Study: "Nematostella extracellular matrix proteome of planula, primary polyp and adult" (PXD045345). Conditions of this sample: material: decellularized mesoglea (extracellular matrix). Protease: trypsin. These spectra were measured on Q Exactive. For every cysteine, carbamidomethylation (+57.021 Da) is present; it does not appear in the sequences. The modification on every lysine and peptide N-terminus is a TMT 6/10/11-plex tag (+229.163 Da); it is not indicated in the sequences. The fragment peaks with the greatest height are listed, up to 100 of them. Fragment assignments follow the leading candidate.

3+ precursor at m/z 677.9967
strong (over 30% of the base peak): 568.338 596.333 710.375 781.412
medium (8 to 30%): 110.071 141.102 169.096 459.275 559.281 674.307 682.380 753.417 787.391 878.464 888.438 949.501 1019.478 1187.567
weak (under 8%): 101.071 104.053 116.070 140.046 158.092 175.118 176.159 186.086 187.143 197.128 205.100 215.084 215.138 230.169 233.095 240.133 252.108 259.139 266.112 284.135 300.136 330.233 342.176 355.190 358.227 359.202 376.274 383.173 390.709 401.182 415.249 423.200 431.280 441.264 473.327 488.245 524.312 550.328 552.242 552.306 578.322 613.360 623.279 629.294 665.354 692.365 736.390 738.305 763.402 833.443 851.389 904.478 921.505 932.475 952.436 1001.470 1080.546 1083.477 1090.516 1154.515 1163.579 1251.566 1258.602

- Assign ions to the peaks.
  710.375 = b4, 781.412 = b5, 596.333 = b3, 568.338 = a3, 169.096 = int. AP, 1187.567 = y11-CH4SO, 110.071 = immonium H, 559.281 = y5-CH4SO, 888.438 = y8-CH4SO, 949.501 = b7, 459.275 = b2, 141.102 = int. AP-CO, 674.307 = y6-CH4SO, 753.417 = a5, 682.380 = a4, 878.464 = b6, 787.391 = y7-CH4SO, 1019.478 = y9-CH4SO, 358.227 = b1, 738.305 = y6, 623.279 = y5, 1090.516 = y10-CH4SO, 175.118 = y1, 230.169 = cleaved tag, 932.475 = b7-NH3, 763.402 = b5-H2O, 952.436 = y8, 851.389 = y7, 578.322 = b3-H2O, 359.202 = y3-CH4SO, 692.365 = b4-H2O, 158.092 = y1-NH3, 300.136 = int. PAM, 1163.579 = b9-H2O, 1083.477 = y9, 187.143 = int. TL-CO, 1251.566 = y11, 259.139 = y2-NH3, 1154.515 = y10, 104.053 = immonium M, 441.264 = b2-H2O, 921.505 = a7, 488.245 = y4-CH4SO, 401.182 = int. PAMT, 1258.602 = y12-CH4SO, 431.280 = a2, 240.133 = int. APA, 197.128 = int. TL-H2O, 552.242 = y4, 423.200 = y3, 330.233 = a1, 252.108 = int. HN, 233.095 = int. MT, 186.086 = int. NA, 205.100 = int. MT-CO, 1080.546 = b8, 101.071 = immonium Q, 629.294 = int. PAMTLD, 215.084 = int. MT-H2O, 215.138 = int. TL

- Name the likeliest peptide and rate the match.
  QTHNAPAMTLDAEM(ox)TR, firm

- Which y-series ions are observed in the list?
  y1, y3, y4, y5, y6, y7, y8, y9, y10 and y11.

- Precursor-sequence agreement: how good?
  The deviation from the calculated m/z of 677.9978 is -1.7 ppm.

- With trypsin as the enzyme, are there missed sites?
  None.

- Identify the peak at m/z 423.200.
  For m/z 423.200, the assignment is y3: the last 3 residues (MTR), charge 1+.